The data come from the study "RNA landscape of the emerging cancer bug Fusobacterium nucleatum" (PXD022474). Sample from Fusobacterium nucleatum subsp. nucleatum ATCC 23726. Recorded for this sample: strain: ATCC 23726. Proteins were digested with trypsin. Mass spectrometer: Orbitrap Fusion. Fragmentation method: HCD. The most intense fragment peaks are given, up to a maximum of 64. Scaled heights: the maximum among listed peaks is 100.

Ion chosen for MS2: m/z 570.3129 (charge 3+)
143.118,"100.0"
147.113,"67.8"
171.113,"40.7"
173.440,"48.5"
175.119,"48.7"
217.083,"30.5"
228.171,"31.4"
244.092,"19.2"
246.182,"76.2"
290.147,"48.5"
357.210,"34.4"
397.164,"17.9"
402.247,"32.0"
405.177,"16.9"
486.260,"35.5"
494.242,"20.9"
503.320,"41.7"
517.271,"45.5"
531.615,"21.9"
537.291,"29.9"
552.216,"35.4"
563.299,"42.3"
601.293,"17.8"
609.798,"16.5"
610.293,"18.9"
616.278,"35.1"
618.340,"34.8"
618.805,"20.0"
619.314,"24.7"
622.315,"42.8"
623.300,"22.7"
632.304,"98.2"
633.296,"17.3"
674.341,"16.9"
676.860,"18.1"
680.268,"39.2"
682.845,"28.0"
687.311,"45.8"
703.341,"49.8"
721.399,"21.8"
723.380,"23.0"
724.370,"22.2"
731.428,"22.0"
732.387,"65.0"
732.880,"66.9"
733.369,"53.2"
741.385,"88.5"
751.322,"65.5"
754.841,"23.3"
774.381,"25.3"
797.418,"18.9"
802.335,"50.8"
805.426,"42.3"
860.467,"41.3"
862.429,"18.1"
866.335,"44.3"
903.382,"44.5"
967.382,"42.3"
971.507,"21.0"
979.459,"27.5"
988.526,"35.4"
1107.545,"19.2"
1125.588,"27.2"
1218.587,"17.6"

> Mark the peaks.
* 147.113 = y1 +K
* 246.182 = y2 +V
* 503.320 = y4 +KE
* 618.340 = y5 +D
* 731.428 = y6 +I
* 860.467 = y7 +E
* 988.526 = y8 +Q
* 1125.588 = y9 +H
* 563.299 = y9^2+
* 676.860 = y11^2+ +NL
* 741.385 = y12^2+ +E
* 805.426 = y13^2+ +K
* 228.171 = b2 +VK
* 357.210 = b3 +E
* 721.399 = b6 +NLH
* 732.387 = b12^2+
* 971.507 = y8-NH3
* 486.260 = y8-NH3^2+
* 732.880 = y12-NH3^2+
* 537.291 = b9-H2O^2+
* 723.380 = b12-H2O^2+

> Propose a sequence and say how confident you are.
VKENLHQEIDKEVK - 99%

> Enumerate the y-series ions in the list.
y1, y2, y4, y5, y6, y7, y8, y9, y11, y12 and y13.